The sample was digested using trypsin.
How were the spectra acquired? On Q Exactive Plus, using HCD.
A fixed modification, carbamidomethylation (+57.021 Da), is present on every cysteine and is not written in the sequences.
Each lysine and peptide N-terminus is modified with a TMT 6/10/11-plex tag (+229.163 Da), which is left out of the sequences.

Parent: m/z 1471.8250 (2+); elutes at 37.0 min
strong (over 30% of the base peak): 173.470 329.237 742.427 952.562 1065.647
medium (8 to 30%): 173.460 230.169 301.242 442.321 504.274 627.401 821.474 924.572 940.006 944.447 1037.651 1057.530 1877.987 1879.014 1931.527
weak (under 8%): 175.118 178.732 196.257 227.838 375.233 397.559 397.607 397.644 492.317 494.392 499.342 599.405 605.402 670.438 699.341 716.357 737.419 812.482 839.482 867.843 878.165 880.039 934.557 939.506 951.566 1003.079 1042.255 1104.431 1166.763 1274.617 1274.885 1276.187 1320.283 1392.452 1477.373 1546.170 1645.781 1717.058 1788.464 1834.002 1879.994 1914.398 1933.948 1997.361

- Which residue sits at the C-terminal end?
  That is arginine (R).

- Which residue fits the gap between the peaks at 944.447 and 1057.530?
  The interval measures 113.083 and matches leucine or isoleucine (L/I), residue mass 113.084.

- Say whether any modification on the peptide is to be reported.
  No, nothing to report.

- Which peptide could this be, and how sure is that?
  VLGQDPLIPPALLISEIPMPDESLR
Assignment confidence: near certain, 99%
Other possibilities: none

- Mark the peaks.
  175.118,y1
230.169,whole tag
301.242,a1
329.237,b1
375.233,y3
442.321,b2
492.317,internal-PPALL
499.342,b3
504.274,y4
599.405,a4
605.402,internal-PPALLI
627.401,b4
716.357,y6
742.427,b5
821.474,b6-H2O
839.482,b6
924.572,a7
934.557,b7-H2O
939.506,y17 2+
940.006,y17 2+ isotope
944.447,y8
952.562,b7
1037.651,a8
1057.530,y9
1065.647,b8
1877.987,y17

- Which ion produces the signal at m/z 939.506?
  Peak at m/z 939.506, assigned y17 2+: the last 17 residues (PPALLISEIPMPDESLR), charge 2+.

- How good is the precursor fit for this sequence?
  Computed m/z 1471.8273, giving -1.6 ppm error.